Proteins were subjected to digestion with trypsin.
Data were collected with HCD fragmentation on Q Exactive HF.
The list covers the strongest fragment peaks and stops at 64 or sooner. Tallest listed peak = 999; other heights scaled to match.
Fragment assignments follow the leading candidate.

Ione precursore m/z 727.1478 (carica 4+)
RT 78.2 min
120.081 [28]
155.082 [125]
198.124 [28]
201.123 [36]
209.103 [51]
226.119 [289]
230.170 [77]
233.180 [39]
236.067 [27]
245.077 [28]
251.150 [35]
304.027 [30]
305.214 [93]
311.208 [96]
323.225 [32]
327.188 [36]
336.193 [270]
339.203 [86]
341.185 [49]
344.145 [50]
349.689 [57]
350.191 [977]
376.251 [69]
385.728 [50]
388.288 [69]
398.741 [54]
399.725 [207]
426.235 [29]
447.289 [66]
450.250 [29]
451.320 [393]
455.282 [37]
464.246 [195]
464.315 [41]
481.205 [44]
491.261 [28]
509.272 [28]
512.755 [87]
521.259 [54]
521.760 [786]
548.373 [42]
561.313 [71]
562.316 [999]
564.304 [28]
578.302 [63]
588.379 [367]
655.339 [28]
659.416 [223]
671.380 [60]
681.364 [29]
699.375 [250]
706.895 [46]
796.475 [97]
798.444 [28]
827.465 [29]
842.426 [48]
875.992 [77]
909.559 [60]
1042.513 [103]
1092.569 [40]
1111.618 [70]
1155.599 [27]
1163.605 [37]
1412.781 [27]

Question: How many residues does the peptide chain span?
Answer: Peptide length = 22 residues.

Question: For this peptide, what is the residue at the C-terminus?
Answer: Lysine, i.e. K.

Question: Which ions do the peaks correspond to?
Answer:
mz,ion
451.320,y1
588.379,y2
659.416,y3
796.475,y4
398.741,y4 2+
909.559,y5
455.282,y5 2+
1111.618,y7
1412.781,y10
706.895,y10 2+
827.465,y13 2+
875.992,y14 2+
376.251,b1
447.289,b2
562.316,b3
699.375,b4
350.191,b4 2+
798.444,b5
399.725,b5 2+
464.246,b6 2+
1042.513,b7
521.760,b7 2+
1155.599,b8
578.302,b8 2+
655.339,b10 2+
681.364,b4-H2O
341.185,b4-H2O 2+
512.755,b7-H2O 2+
671.380,a4
155.082,PG internal
201.123,LS internal
209.103,HA internal
226.119,PGA internal
245.077,ED internal
251.150,LH internal
339.203,LPGA internal
344.145,VED internal
426.235,PGALS internal
481.205,DHVE internal
305.214,tag ion

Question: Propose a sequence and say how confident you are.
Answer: [TMTpro]-AADHVEDLPGALSTLSDLHAHK[TMTpro] (confident, 99%)

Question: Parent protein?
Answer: Hemoglobin subunit alpha-1/2 (Hba1, P01946), residues 70 to 91 (not unique: other genes encoding it, 4).

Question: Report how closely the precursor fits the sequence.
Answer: The calculated m/z comes out at 727.1470, for an error of +1.0 ppm.

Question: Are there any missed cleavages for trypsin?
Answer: There are none.